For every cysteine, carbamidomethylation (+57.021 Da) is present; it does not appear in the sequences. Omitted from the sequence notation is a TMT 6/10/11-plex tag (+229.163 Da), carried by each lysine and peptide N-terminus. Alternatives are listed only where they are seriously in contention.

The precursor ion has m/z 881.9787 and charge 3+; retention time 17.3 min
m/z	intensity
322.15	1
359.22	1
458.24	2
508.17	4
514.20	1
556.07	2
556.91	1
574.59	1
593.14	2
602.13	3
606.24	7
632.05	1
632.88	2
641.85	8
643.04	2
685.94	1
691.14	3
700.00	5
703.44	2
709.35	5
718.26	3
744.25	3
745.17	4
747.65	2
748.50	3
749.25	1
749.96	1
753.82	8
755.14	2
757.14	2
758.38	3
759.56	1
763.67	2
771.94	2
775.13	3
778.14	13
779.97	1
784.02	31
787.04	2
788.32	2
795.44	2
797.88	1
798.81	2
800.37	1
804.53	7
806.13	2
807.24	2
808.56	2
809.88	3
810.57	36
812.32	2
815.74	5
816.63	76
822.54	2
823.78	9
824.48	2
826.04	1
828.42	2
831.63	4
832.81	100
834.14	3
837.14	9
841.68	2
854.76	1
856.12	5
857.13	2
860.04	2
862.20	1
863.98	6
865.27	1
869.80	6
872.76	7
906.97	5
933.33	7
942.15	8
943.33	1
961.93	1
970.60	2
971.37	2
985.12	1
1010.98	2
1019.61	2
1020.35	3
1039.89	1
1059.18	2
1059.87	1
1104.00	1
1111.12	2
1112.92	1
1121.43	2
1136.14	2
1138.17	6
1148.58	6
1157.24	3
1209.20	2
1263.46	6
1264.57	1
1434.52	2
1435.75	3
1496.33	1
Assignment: EVGSTETSQDGDAS[Phospho]S[Phospho]S[Phospho]EGEM[Oxidation]R
Chance of being right: 98%
Lower-ranked matches: n/a
Elemental formula: C89[13C]4H154N26[15N]O54P3S | Precursor mass error: -1.1 ppm | Cleavages seen: 9 of 20 | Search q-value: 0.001 | Source protein: PHD finger protein 23 (PHF23, Q9BUL5) | Location: 302-322 | Taxon: Homo sapiens | Measured neutral mass: 2642.914 Da | Stretches of unproven order: E1-V2, G3-E6, S8-Q9, G11-D12, S15-E17, G18-R21
Fragment assignments:
837.14,b14++
753.82,b13++
933.33,b7
1138.17,y8
1148.58,b9
1263.46,b10
856.12,y14++
906.97,y15++
508.17,y4
691.14,y11++
1435.75,b12
718.26,b12++
458.24,b2
788.32,b14-H3PO4++
807.24,y14-H3PO4++
1264.57,b10 M+1

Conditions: The specimen is from Homo sapiens. Protease for the digest: trypsin. Fragment spectra were generated by CID and measured on Orbitrap Fusion Lumos. MS2 resolution: low (0.5 m/z tolerance).